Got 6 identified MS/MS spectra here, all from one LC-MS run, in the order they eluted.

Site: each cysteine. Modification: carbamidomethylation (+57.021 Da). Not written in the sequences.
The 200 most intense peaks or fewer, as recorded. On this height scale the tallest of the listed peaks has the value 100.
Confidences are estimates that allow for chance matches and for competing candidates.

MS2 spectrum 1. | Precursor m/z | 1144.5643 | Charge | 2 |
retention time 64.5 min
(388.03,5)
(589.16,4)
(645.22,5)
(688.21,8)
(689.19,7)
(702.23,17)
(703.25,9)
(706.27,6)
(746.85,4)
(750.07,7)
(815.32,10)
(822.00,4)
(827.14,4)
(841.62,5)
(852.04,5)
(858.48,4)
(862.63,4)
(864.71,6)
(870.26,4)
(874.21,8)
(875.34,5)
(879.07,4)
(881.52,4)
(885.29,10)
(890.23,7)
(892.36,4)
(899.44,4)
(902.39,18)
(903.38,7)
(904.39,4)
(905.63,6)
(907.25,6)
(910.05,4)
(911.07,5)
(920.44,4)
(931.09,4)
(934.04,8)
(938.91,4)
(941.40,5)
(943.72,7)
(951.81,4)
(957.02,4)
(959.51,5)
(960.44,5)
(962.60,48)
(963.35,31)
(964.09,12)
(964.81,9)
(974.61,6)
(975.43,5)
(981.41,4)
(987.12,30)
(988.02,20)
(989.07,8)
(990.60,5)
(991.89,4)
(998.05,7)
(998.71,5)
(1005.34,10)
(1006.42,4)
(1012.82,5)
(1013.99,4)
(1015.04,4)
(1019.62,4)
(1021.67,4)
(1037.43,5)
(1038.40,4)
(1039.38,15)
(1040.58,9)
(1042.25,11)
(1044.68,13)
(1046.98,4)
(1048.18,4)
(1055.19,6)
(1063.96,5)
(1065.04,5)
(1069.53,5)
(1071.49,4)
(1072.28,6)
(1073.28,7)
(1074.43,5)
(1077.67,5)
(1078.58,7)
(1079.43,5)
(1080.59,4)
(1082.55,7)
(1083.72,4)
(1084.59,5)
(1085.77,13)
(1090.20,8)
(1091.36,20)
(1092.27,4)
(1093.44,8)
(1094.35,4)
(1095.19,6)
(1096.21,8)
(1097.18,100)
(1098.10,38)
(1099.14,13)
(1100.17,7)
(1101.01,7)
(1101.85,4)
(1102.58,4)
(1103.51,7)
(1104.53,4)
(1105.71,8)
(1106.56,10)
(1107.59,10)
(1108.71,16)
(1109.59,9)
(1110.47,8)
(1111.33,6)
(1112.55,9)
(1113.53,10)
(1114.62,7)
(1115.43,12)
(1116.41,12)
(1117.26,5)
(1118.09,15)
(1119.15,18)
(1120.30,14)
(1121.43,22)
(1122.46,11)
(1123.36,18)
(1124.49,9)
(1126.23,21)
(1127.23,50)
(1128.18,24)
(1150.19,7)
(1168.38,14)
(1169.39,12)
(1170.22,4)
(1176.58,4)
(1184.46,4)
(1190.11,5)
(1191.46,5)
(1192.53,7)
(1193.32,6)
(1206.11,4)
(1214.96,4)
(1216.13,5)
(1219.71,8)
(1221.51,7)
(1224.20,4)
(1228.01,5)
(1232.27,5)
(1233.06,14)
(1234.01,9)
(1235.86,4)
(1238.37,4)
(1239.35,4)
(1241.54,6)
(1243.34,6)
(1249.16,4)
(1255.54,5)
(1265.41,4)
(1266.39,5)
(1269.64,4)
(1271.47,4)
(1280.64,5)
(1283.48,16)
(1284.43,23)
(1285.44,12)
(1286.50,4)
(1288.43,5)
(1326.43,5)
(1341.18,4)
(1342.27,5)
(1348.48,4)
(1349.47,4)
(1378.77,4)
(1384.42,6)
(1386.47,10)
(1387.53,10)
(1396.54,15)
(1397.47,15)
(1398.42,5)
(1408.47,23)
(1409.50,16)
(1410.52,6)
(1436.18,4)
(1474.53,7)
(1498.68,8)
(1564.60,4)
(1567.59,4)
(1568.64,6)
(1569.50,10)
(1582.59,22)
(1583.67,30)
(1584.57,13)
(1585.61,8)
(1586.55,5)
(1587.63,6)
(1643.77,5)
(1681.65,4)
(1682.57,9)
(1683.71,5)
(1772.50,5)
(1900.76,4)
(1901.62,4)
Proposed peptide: SLDYQVWLDEHSIGGAELQK
Assignment confidence: 0.99
Fragment annotation:
- b5-H2O, 589.16
- y6, 645.22
- b6-H2O, 688.21
- y7, 702.23
- y7 13C, 703.25
- b6, 706.27
- y8, 815.32
- b7-H2O, 874.21
- y9-NH3, 885.29
- b7, 892.36
- y9, 902.39
- y9 13C, 903.38
- y17²⁺, 987.12
- b8, 1005.34
- b8 13C, 1006.42
- y10, 1039.38
- y11, 1168.38
- y11 13C, 1169.39
- y12, 1283.48
- b11, 1386.47
- b11 13C, 1387.53
- y13, 1396.54
- y13 13C, 1397.47
- b13-H2O, 1568.64
- y14, 1582.59
- y15, 1681.65
- b15-H2O, 1682.57
- b17, 1900.76
- b17 13C, 1901.62

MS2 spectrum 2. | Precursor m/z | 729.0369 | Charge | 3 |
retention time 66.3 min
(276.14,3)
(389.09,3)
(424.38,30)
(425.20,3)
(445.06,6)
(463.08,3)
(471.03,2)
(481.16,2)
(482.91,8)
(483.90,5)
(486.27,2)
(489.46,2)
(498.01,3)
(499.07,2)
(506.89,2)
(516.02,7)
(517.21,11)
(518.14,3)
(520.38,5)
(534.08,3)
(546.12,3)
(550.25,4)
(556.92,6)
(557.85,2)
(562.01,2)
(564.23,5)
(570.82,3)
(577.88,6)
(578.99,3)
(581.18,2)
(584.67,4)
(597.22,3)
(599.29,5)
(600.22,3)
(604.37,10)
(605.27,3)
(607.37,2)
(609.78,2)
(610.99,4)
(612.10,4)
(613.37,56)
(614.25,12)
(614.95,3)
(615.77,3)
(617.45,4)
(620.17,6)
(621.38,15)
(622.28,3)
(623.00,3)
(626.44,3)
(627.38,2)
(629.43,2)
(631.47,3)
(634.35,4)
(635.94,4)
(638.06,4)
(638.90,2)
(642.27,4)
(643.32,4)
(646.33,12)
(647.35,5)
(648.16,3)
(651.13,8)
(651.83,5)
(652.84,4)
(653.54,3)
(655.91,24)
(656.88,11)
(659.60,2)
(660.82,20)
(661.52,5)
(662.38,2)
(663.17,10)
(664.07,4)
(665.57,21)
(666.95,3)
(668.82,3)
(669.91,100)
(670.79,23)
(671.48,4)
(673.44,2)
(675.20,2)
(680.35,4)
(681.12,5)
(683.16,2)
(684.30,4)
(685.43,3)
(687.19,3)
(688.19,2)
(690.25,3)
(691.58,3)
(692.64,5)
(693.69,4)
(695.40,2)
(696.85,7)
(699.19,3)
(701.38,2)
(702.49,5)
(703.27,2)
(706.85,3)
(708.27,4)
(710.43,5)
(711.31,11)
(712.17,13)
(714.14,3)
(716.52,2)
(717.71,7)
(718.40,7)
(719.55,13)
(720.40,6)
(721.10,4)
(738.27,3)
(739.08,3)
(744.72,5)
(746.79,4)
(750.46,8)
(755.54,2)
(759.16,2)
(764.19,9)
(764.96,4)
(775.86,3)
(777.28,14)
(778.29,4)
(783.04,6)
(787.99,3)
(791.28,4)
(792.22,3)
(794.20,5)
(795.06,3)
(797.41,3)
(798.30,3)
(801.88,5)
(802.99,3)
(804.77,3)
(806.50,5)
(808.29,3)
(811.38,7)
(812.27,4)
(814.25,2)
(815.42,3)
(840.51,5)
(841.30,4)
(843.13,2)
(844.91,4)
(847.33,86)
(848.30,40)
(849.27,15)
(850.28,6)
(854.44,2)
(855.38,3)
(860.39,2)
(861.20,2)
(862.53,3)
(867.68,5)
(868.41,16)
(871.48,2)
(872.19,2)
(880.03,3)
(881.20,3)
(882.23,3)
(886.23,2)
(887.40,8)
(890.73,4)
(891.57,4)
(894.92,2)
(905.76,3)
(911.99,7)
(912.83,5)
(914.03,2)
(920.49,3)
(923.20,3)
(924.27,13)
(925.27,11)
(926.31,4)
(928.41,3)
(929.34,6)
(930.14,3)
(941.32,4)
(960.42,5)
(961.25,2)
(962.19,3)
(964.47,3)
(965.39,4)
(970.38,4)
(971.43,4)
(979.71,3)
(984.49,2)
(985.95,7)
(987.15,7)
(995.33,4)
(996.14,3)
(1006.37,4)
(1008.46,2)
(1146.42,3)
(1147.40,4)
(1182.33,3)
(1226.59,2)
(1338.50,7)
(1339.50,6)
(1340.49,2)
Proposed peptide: LPSQHETFVDALPEGFLER
Assignment confidence: 0.99
Fragment annotation:
- y7²⁺, 424.38
- b11-H2O²⁺ or y5-NH3, 604.37
- b11²⁺, 613.37
- y5, 621.38
- y5 13C, 622.28
- b12-H2O²⁺, 660.82
- b12²⁺, 669.91
- y6, 750.46
- y7, 847.33
- y7 13C, 848.30

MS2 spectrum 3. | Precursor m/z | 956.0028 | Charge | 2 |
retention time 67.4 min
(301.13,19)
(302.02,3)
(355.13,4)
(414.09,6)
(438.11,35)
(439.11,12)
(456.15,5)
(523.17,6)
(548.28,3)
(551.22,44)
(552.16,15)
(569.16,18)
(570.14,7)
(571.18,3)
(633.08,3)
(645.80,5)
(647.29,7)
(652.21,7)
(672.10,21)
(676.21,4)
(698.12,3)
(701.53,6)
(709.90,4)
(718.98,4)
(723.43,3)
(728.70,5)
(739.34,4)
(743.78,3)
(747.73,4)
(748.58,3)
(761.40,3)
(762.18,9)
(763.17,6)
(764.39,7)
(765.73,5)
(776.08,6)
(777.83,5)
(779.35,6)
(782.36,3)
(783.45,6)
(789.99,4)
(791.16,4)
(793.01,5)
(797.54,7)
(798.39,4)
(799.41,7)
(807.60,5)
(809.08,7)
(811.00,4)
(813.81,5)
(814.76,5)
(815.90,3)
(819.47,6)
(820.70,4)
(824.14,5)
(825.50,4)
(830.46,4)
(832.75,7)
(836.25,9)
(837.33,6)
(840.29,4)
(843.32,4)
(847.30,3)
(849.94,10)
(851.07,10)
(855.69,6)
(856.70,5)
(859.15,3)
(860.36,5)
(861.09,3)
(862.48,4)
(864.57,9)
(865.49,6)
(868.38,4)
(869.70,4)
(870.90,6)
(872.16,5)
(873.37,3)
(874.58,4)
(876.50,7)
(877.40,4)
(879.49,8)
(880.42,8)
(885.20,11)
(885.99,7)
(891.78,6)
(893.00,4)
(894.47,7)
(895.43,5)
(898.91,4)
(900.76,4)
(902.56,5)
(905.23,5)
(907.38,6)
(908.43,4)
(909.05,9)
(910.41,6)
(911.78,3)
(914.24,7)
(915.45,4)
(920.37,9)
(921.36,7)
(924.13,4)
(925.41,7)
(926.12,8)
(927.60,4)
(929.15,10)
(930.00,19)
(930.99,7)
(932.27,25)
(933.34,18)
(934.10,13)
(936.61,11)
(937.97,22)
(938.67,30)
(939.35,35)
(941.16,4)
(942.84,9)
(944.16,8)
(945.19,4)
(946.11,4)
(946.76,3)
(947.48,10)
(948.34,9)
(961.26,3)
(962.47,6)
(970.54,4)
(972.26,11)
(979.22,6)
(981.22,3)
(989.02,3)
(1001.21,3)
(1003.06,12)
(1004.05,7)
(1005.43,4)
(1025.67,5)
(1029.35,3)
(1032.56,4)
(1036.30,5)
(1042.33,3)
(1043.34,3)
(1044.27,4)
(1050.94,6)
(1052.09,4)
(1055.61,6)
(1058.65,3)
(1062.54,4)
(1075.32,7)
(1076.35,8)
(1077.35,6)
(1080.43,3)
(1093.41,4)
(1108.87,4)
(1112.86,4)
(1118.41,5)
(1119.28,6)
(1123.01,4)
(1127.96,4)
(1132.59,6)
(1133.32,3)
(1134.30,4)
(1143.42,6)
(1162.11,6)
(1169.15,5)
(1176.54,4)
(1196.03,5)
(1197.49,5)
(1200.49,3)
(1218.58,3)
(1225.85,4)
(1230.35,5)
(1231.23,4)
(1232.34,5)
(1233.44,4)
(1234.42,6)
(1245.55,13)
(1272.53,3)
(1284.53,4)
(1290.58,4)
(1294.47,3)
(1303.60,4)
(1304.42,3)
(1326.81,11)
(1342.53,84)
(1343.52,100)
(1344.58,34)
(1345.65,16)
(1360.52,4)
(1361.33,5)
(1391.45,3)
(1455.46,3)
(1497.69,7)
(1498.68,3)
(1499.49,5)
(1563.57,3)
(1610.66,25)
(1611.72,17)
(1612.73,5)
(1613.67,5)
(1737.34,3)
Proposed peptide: [Gln->pyro-Glu]-QTAATIPGLNYGNAAALPGK
Assignment confidence: 0.90
Fragment annotation:
- y3, 301.13
- b4, 355.13
- y4, 414.09
- b5-H2O, 438.11
- b5, 456.15
- b6-H2O, 551.22
- b6, 569.16
- b6 13C, 570.14
- y14²⁺, 672.10
- b9, 836.25
- b9 13C, 837.33
- y18²⁺, 849.94
- b10-H2O, 932.27
- y13, 1245.55
- b13, 1284.53
- y14, 1342.53
- b16, 1497.69
- b16 13C, 1498.68
- b17, 1610.66
- b17 13C, 1611.72

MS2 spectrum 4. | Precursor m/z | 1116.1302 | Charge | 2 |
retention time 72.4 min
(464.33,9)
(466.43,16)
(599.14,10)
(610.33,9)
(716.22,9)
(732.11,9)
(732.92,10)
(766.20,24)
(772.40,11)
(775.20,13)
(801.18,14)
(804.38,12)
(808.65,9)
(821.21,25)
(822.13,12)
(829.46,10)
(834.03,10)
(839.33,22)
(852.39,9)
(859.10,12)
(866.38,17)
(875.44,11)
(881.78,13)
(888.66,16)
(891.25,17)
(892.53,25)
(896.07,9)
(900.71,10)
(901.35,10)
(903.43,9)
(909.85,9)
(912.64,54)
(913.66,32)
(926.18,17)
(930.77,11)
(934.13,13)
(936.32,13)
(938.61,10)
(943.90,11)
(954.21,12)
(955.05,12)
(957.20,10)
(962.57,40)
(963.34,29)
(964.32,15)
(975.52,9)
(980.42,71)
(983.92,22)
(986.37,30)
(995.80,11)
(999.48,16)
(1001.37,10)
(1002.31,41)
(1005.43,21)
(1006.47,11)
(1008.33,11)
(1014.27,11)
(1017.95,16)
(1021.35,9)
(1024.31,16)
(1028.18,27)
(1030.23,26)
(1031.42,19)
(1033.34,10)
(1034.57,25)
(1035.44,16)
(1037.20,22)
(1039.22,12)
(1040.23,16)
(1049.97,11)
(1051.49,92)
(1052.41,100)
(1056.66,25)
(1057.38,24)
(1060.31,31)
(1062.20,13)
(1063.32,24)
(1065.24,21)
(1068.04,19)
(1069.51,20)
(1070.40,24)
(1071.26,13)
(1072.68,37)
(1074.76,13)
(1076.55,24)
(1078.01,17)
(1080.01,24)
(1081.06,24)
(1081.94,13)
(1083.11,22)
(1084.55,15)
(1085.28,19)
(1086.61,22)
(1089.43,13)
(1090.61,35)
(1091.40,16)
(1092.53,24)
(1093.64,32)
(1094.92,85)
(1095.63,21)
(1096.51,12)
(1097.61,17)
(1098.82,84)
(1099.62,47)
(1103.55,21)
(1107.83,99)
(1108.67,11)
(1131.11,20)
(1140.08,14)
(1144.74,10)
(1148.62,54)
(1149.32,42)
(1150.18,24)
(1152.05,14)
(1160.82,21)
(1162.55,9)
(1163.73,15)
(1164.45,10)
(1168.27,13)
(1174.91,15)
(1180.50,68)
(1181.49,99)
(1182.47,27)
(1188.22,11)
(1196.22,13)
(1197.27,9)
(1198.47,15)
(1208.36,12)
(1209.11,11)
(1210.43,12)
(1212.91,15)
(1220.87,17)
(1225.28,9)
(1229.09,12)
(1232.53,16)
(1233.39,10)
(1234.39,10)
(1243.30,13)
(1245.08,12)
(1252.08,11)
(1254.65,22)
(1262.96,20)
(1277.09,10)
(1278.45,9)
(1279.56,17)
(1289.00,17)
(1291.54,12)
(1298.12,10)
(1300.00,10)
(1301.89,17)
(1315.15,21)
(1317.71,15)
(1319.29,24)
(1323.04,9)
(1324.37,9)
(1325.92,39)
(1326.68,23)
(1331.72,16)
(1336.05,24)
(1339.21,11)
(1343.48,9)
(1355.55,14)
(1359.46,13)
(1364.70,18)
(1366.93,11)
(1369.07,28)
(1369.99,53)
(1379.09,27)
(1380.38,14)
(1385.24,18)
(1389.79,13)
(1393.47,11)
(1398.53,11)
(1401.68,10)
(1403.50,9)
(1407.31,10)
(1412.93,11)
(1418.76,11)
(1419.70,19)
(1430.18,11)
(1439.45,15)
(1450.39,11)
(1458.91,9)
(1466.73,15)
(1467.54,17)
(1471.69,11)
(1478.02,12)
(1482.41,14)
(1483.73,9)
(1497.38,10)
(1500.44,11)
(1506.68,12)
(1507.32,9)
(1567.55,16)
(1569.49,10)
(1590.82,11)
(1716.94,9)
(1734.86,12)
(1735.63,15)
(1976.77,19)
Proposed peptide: RVPIVVTGNDFSTLYAPLIR
Assignment confidence: 0.90
Fragment annotation:
- b4, 466.43
- b10-NH3, 1034.57
- b10-NH3 13C, 1035.44
- b10, 1051.49
- y10, 1180.50
- y13, 1466.73
- y13 13C, 1467.54
- b16-NH3, 1716.94

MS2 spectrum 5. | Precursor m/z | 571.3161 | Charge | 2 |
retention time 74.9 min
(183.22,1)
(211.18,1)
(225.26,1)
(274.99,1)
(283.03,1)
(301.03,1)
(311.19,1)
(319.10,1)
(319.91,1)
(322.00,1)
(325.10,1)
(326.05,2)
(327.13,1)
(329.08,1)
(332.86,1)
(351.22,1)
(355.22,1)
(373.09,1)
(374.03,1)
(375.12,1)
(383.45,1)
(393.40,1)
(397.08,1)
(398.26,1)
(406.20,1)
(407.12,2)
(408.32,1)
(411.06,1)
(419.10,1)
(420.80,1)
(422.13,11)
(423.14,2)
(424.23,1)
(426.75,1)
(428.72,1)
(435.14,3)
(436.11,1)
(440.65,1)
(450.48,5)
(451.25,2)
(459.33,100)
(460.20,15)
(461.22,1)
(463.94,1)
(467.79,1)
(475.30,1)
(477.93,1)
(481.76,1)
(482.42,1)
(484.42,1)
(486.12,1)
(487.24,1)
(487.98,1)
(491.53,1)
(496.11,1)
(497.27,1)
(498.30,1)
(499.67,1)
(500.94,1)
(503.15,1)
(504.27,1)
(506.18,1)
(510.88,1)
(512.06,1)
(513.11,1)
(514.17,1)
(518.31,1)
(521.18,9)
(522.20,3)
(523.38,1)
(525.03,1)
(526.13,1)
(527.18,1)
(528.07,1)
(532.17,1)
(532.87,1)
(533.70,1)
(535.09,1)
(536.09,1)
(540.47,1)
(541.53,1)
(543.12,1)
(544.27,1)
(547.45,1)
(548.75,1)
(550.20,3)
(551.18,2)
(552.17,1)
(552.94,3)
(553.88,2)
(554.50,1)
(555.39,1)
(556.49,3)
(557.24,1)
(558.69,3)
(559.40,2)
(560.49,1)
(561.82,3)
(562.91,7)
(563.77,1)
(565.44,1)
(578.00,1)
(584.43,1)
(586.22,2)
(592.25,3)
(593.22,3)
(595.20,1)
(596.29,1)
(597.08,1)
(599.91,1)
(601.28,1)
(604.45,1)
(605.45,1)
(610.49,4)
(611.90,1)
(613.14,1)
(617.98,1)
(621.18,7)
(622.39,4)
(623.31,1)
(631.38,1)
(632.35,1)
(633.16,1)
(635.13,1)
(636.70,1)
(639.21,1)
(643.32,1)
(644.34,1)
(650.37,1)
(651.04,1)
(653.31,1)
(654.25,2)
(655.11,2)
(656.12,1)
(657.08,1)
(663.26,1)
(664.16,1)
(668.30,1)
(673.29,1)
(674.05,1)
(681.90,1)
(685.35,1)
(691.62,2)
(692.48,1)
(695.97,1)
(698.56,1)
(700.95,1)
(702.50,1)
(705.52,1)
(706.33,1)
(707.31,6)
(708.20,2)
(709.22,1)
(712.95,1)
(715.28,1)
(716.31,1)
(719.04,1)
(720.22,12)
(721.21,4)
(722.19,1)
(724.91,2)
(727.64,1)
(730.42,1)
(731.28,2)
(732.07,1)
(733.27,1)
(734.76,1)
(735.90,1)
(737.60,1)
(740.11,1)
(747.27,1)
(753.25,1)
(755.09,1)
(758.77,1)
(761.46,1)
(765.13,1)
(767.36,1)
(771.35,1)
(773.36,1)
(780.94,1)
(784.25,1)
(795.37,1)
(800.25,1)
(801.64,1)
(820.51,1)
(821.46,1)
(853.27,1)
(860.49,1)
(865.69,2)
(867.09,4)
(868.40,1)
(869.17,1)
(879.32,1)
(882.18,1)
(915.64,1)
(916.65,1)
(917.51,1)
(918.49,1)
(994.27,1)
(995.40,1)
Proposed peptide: [Gln->pyro-Glu]-QIPIDAVFQK
Assignment confidence: 0.99
Fragment annotation:
- y3, 422.13
- y3 13C, 423.14
- b4, 435.14
- b4 13C, 436.11
- y8²⁺, 459.33
- y4, 521.18
- b5, 550.20
- b5 13C, 551.18
- y5, 592.25
- b6, 621.18
- y6, 707.31
- y6 13C, 708.20
- b7, 720.22
- b7 13C, 721.21

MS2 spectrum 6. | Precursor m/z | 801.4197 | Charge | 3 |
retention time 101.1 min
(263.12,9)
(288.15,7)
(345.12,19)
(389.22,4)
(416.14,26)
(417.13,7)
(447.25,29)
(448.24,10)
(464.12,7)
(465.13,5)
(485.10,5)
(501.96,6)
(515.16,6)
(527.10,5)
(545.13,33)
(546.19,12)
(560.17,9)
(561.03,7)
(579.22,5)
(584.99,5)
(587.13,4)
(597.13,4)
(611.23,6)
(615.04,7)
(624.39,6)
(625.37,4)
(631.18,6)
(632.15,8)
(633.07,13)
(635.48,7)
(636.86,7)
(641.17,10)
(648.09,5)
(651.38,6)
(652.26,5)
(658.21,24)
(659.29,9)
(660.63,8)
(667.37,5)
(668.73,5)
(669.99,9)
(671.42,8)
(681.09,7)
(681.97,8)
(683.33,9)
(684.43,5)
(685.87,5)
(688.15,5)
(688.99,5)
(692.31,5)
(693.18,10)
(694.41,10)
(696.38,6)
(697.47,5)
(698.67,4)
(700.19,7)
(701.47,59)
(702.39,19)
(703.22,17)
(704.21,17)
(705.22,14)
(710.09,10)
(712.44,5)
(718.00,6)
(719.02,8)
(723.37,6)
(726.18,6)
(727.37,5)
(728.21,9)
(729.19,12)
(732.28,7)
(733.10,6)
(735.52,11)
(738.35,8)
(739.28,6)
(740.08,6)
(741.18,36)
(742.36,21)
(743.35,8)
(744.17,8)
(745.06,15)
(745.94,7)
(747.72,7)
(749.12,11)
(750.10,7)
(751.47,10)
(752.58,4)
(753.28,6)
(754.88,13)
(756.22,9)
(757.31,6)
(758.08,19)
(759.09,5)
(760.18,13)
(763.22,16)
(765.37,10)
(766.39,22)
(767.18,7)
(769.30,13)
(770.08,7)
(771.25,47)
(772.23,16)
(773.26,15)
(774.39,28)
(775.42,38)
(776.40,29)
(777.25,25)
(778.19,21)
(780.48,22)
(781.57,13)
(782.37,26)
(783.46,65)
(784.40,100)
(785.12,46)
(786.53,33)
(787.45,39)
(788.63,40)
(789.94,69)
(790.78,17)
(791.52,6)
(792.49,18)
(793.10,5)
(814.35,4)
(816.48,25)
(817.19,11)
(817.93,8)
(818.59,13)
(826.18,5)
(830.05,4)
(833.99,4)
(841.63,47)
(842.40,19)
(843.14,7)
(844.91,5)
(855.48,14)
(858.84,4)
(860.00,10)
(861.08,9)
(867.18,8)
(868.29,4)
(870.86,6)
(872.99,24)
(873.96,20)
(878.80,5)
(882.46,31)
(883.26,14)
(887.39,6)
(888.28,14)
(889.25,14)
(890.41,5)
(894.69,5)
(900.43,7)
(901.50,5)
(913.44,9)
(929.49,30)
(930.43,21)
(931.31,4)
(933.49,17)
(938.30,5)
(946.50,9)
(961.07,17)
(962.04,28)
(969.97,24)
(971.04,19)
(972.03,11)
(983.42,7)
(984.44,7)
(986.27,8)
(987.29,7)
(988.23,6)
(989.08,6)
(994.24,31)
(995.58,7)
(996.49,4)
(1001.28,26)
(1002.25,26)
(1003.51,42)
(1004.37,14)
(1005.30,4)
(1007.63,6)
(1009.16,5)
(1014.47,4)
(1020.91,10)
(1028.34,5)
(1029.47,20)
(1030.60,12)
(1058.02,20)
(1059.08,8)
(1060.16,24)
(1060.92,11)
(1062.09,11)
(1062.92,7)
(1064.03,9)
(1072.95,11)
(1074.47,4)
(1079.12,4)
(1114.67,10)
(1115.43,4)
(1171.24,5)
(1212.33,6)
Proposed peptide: WADSPISMLPIYQELIEAGLR
Assignment confidence: 0.90
Fragment annotation:
- y2, 288.15
- y3, 345.12
- y4, 416.14
- y4 13C, 417.13
- y5, 545.13
- y5 13C, 546.19
- y6, 658.21
- y6 13C, 659.29
- y12²⁺, 701.47
- y13²⁺, 758.08
- y7, 771.25
- y7 13C, 772.23
- b14²⁺, 816.48
- b15²⁺, 872.99
- b8, 888.28
- y8, 900.43
- y8 13C, 901.50
- b16²⁺, 929.49
- b17²⁺, 994.24
- b9, 1001.28
- y9, 1028.34
- b18²⁺, 1029.47
- b19²⁺, 1058.02
- y19²⁺, 1072.95
- b20²⁺, 1114.67

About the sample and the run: The protein sample was treated with trypsin for digestion. Ions fragmented via CID. Fragment masses are of low resolution, good to about 0.5 m/z.